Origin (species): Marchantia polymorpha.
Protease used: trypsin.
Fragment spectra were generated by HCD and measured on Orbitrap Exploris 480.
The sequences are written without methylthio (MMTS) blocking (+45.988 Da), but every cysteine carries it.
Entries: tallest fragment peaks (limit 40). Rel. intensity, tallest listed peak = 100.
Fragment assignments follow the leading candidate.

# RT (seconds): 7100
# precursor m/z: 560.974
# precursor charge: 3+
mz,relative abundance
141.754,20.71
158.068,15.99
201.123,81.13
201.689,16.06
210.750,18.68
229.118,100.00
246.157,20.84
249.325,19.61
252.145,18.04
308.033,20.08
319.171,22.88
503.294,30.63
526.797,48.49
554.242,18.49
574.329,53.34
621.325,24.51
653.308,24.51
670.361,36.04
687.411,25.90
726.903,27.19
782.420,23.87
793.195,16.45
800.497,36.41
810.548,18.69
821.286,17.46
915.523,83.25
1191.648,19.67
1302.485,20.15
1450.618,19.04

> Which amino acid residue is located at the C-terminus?
R (arginine).

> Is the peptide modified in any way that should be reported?
No.

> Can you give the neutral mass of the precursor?
1679.900 Da, the result of (m/z minus 1.00728) times 3.

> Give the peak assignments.
y3 +GSR = 319.171, y5 +AI = 503.294, y6 +A = 574.329, y7 +L = 687.411, y8 +L = 800.497, y9 +D = 915.523, y10++ +H = 526.797, y13++ +VGM = 670.361, y14++ +L = 726.903, b2 +VE = 229.118, y15-H2O++ = 782.420, a2 = 201.123

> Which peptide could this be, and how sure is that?
#1 VELVGMHDLLAAIGSR, probability 99%

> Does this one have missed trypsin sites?
No site was missed.